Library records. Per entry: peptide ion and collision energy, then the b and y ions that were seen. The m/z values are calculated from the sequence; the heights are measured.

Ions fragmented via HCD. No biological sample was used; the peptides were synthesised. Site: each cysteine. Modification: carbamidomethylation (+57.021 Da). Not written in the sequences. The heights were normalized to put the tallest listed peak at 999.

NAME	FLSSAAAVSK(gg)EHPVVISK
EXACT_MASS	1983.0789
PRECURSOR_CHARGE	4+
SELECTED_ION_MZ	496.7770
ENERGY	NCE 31
m/e|Relative intensity|Ion
147.11|110|y1
234.14|250|y2
261.16|120|b2
321.71|70|y6²⁺
347.23|120|y3
348.19|10|b3
413.23|30|y10³⁺
446.30|50|y4
469.94|20|y12³⁺
506.26|50|b5
545.37|20|y5
546.31|20|y15³⁺
575.32|20|y16³⁺
575.83|130|y9²⁺
577.30|80|b6
603.31|10|b11²⁺
619.35|999|y10²⁺
642.42|230|y6
648.34|50|b7
668.88|490|y11²⁺
704.40|460|y12²⁺
739.92|290|y13²⁺
775.44|170|y14²⁺
779.48|110|y7
818.95|40|y15²⁺
819.44|40|b15²⁺
862.47|50|y16²⁺
908.52|90|y8
1237.69|40|y10

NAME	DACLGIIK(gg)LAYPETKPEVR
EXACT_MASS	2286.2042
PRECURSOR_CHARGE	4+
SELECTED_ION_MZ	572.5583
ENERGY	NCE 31
m/e|Relative intensity|Ion
175.12|80|y1
187.07|180|b2
274.19|140|y2
347.10|220|b3
478.26|999|y8²⁺
500.28|340|y4
515.62|100|y12³⁺
517.21|190|b5
553.31|280|y13³⁺
559.80|320|y9²⁺
595.31|200|y10²⁺
628.38|100|y5
630.29|100|b6
651.86|310|y11²⁺
729.43|150|y6
772.93|330|y12²⁺
829.47|90|y13²⁺
858.47|100|y7
914.52|100|y15²⁺
955.52|519|y8
985.51|70|b8
1118.58|80|y9
1189.62|60|y10

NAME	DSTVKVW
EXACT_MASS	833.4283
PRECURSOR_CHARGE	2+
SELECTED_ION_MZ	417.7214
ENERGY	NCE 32
m/e|Relative intensity|Ion
203.07|410|b2
205.10|749|y1
304.11|90|b3
304.17|589|y2
316.69|50|y5²⁺
403.18|60|b4
432.26|999|y3
531.33|779|y4
630.35|160|b6
632.38|260|y5